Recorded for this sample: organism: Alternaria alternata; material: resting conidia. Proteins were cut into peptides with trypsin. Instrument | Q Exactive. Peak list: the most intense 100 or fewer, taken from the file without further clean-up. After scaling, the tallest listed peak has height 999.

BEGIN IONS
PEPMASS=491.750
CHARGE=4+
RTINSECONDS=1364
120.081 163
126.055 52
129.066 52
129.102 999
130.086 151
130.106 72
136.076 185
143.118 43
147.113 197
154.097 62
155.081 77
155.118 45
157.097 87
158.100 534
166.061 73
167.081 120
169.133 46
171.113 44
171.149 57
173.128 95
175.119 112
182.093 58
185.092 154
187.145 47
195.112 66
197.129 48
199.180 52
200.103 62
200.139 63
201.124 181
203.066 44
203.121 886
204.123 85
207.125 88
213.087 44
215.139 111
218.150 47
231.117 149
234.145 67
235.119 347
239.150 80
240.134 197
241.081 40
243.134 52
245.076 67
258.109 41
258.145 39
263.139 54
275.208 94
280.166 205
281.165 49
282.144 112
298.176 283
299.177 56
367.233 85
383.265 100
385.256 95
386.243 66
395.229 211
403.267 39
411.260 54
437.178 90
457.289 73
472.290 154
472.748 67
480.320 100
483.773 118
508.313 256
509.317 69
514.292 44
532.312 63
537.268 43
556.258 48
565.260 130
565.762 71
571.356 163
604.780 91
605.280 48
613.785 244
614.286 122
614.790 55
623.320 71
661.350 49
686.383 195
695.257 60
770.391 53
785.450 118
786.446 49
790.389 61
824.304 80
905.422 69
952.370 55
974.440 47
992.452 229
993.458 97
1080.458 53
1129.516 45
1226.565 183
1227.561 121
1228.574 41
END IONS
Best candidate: MVPPSLIPHSDEEEQKK
Reliability: secure, 99%
Calculated monoisotopic mass: 1962.9721 Da; Intensity explained: 52%; Backbone bonds with an ion: 12 of 16; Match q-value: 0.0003; Cleavage: one end was not made by the enzyme
Assigned peaks:
129.102  y1-H2O
130.086  y1-NH3
130.106  y1-H2O isotope
147.113  y1
203.121  a2
204.123  a2 isotope
231.117  b2
258.145  y4-NH3^2
275.208  y2
280.166  int(PSL-H2O)
282.144  int(PPS)
298.176  int(PSL)
299.177  int(PSL) isotope
385.256  y3-H2O
386.243  y3-NH3
395.229  int(PPSL)
403.267  y3
411.260  int(PSLI)
437.178  int(PHSD)
508.313  int(PPSLI)
509.317  int(PPSLI) isotope
532.312  y4
556.258  y9-H2O^2
565.260  y9^2
565.762  y9^2 isotope
604.780  y10-H2O^2
605.280  y10-H2O^2 isotope
613.785  y10^2
614.286  y10^2 isotope
614.790  y10^2 2nd isotope
661.350  y5
770.391  y13^2
790.389  y6
905.422  y7
974.440  y8-H2O
992.452  y8
993.458  y8 isotope
1129.516  y9
1226.565  y10
1227.561  y10 isotope
1228.574  y10 2nd isotope